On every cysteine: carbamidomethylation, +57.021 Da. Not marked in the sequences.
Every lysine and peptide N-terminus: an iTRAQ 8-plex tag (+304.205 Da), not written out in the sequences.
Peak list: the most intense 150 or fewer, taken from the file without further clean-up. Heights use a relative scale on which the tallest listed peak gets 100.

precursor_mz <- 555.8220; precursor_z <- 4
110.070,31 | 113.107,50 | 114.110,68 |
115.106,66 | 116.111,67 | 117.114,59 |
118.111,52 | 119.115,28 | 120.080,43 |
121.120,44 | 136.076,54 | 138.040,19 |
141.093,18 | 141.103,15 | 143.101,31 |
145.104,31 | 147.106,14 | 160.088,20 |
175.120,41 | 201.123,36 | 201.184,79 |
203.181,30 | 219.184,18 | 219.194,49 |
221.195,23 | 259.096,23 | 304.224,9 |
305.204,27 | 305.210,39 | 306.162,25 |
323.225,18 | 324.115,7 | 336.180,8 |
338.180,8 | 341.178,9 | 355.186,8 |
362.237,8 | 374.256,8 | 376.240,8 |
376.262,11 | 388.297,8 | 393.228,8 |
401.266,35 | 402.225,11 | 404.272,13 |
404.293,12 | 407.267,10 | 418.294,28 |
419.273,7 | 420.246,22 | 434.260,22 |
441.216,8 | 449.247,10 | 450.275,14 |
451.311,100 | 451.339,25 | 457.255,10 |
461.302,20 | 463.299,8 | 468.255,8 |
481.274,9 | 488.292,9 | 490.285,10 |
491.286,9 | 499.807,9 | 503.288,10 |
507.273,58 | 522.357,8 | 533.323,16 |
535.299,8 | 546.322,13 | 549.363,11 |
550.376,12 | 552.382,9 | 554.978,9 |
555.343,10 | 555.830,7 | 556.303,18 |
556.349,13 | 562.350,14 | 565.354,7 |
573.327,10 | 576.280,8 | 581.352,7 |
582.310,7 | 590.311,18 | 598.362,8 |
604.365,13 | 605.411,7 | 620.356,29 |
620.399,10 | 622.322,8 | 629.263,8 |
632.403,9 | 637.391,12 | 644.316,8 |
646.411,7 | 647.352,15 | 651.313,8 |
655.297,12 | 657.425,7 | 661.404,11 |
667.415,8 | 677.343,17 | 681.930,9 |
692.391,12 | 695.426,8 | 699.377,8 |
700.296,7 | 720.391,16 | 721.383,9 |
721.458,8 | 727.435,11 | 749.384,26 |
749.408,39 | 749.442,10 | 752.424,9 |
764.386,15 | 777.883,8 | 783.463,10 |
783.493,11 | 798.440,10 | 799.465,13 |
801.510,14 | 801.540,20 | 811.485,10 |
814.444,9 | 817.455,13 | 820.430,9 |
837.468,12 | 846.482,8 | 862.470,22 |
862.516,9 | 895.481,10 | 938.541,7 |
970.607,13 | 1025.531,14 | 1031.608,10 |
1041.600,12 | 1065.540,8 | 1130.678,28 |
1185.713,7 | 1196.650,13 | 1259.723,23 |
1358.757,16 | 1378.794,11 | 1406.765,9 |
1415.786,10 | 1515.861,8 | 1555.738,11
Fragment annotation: y1 +R = 175.12; y4 +PPK = 801.51; y4^2 = 401.27; y6 +TE = 1031.61; y7 +V = 1130.68; y8 +E = 1259.72; b2 +SD = 507.27; b3 +L = 620.36; b4 +E = 749.41; b5 +I = 862.47; y10-18^2 = 727.44; cleaved tag = 305.21; reporter = 113.11; reporter = 114.11; reporter = 115.11; reporter = 116.11; reporter = 117.11; reporter = 118.11; reporter = 119.12; reporter = 121.12
Putative peptide: SDLEIVEVTEPPKR
Estimated confidence: 0.99
Other contenders: none close
Modified residues: only the fixed ones
Molecular formula: C84[13C]14H166N24[15N]2O31
Calculated mass: 2219.2623 Da
Precursor mass error: -1.5 ppm
Bonds covered: 9 of 13
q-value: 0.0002
Neutral mass: 2219.259 Da

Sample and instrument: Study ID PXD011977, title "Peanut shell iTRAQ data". Organism: Arachis hypogaea. The sample: run type: fraction series; material: shell; extract: high-pH reversed-phase peptide fraction; itraq channels: mixed treatment conditions. Protease: trypsin. The spectra were recorded on TripleTOF 5600.